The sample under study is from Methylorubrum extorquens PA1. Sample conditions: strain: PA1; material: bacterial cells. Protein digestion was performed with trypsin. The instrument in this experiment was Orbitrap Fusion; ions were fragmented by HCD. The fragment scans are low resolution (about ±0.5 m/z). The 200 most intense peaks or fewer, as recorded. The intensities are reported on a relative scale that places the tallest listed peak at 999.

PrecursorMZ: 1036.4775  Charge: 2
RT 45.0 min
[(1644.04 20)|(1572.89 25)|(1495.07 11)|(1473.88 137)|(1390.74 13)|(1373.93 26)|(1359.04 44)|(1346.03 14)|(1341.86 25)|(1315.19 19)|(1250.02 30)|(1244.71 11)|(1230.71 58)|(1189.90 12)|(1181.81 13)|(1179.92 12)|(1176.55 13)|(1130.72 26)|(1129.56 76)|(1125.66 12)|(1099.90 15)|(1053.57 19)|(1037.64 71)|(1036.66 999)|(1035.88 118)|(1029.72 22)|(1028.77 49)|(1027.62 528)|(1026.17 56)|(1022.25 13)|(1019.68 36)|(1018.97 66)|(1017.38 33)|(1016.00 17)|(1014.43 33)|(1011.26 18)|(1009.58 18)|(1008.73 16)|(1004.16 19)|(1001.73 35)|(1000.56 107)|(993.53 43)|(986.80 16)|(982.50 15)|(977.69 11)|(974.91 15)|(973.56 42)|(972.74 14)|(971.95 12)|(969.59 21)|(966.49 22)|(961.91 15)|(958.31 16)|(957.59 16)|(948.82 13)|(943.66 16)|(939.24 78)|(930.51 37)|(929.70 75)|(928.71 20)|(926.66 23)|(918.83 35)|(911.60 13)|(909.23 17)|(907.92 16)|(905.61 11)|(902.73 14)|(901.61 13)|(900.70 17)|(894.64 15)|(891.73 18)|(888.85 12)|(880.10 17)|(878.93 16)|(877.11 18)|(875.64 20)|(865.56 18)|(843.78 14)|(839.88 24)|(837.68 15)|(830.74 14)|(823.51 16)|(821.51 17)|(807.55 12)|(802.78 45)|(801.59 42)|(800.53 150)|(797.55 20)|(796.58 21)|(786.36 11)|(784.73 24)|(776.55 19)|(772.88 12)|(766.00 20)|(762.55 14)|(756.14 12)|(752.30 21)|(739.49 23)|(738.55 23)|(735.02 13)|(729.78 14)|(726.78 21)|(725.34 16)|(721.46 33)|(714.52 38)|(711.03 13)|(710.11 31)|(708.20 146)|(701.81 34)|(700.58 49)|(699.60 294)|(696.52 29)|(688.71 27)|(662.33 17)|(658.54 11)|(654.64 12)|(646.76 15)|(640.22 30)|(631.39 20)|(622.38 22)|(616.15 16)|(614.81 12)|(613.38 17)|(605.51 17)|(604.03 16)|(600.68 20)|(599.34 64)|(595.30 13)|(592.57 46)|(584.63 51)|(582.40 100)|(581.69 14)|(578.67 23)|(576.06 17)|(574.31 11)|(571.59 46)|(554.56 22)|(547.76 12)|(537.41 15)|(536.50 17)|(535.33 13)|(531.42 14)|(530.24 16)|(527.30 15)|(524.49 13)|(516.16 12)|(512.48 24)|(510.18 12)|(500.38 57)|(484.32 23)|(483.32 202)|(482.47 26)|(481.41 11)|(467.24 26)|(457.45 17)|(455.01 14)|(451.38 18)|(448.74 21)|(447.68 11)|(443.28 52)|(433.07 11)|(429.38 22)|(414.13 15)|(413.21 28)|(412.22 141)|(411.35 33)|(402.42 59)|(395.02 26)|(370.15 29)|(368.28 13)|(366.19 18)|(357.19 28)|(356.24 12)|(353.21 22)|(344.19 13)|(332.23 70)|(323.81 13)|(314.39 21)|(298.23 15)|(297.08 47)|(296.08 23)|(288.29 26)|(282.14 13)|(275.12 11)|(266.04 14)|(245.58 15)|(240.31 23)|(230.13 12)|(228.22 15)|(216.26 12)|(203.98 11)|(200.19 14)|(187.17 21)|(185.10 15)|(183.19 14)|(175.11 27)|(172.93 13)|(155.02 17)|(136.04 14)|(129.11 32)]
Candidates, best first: {"QGQDAVDQTEAETPAENLR": "99%"}
PTMs: none | Explained intensity: 36% | Bonds covered: 13 of 18
Assignments: y2 288.29, y3 402.42, y6 699.60, y7 800.53, y8 929.70, y9 1000.56, y10 1129.56, y11 1230.71, y12 1359.04, y13 1473.88, y14 1572.89, b3 314.39, b4 429.38, b5 500.38, b6 599.34, b7 714.52, b9 943.66, b3-NH3 297.08, b4-H2O 411.35, b4-NH3 412.22, b5-NH3 483.32, b6-NH3 582.40, b11-H2O 1125.66, a6 571.59, parent-H2O++ 1027.62, b4-NH3 isotope 413.21, b5-NH3 isotope 484.32, y6 isotope 700.58, y7 isotope 801.59, y8 isotope 930.51, y9 isotope 1001.73, y10 isotope 1130.72